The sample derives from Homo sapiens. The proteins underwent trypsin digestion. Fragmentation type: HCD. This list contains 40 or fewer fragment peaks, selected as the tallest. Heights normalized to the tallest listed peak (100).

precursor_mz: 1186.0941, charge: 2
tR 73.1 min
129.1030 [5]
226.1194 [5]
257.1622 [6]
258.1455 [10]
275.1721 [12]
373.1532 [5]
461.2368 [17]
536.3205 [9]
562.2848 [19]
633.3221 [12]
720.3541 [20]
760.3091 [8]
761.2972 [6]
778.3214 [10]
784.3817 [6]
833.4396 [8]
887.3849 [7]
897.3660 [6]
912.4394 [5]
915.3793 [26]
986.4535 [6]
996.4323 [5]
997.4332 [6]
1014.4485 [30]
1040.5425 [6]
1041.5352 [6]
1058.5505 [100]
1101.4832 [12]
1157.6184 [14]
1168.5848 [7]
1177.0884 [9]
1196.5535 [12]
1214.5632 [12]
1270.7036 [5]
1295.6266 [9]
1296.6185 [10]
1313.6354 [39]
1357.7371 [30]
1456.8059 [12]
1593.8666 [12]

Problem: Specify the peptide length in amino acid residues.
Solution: 21 residues long.

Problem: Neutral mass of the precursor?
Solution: Evaluating 2 × (m/z − 1.00728) gives 2370.174 Da.

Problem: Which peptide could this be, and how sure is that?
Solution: ENFC(cam)NIHVSLVPQLSATGEQK
Match confidence: 99%
Could also be: none close

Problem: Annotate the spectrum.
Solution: 1058.5505 y10 | 1313.6354 b11 | 1357.7371 y13 | 1014.4485 b8 | 915.3793 b7 | 720.3541 y7 | 562.2848 y5 | 461.2368 y4 | 1157.6184 y11 | 633.3221 y6 | 1214.5632 b10 | 1456.8059 y14 | 1196.5535 b10-H2O | 1101.4832 b9 | 1593.8666 y15 | 275.1721 y2 | 258.1455 y2-NH3 | 778.3214 b6 | 1296.6185 b11-NH3 | 1177.0884 precursor-H2O(2+) | 1295.6266 b11-H2O | 760.3091 b6-H2O | 833.4396 y8 | 887.3849 a7 | 897.3660 b7-H2O | 761.2972 b6-NH3 | 997.4332 b8-H2O iso1 | 986.4535 a8 | 1040.5425 y10-H2O | 257.1622 y2-H2O | 996.4323 b8-H2O | 129.1030 y1-H2O | 226.1194 internal PQ | 1270.7036 y12 | 373.1532 b3-H2O

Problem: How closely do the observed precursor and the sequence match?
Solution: From the calculated m/z, 1186.0892, an error of +4.2 ppm follows.